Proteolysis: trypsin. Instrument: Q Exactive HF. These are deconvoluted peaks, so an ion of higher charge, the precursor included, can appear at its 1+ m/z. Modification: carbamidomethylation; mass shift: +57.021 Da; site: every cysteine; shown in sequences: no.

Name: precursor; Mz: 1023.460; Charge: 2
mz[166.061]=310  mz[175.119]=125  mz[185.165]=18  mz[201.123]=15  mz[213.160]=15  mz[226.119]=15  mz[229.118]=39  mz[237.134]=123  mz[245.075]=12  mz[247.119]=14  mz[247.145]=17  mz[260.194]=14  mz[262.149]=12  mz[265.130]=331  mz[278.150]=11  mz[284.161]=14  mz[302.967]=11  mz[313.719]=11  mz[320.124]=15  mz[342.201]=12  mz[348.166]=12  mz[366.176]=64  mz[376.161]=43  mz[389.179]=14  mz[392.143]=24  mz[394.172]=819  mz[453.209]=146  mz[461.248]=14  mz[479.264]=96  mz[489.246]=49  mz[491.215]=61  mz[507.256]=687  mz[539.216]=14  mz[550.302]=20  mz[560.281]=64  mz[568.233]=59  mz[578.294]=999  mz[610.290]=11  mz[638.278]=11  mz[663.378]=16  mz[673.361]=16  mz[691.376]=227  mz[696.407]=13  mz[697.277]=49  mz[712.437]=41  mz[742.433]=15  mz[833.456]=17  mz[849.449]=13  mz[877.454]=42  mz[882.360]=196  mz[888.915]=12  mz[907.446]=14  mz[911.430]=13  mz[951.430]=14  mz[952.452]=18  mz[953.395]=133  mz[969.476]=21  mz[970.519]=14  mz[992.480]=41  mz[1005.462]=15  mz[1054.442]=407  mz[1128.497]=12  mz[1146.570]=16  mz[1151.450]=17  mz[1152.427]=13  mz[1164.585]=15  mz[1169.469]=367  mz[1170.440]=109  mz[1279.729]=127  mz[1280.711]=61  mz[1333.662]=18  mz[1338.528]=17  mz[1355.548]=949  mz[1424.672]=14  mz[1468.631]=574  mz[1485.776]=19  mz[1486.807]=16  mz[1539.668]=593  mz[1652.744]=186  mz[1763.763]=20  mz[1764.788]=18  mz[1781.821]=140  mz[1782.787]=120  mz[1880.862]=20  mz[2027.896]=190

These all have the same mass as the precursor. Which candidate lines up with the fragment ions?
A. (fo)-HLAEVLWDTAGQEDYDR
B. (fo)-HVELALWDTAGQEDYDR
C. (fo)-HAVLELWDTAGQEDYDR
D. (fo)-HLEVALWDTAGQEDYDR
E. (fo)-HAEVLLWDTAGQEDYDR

B, i.e. (fo)-HVELALWDTAGQEDYDR.

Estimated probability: 0.90
Interpreted peaks: y1 (175.119), y3 (453.209), y4 (568.233), y5 (697.277), y7 (882.360), y8 (953.395), y9 (1054.442), y10 (1169.469), y11 (1355.548), y12 (1468.631), y13 (1539.668), y14 (1652.744), y16 (1880.862), b1 (166.061), b2 (265.130), b3 (394.172), b4 (507.256), b5 (578.294), b6 (691.376), b7 (877.454), b8 (992.480), y10-H2O (1151.450), y11-NH3 (1338.528), b2-H2O (247.119), b3-H2O (376.161), b4-H2O (489.246), b5-H2O (560.281), b6-H2O (673.361), a2 (237.134), a3 (366.176), a4 (479.264), a5 (550.302), a6 (663.378), int VE-CO (201.123), int VE (229.118), int ED (245.075), int VEL (342.201)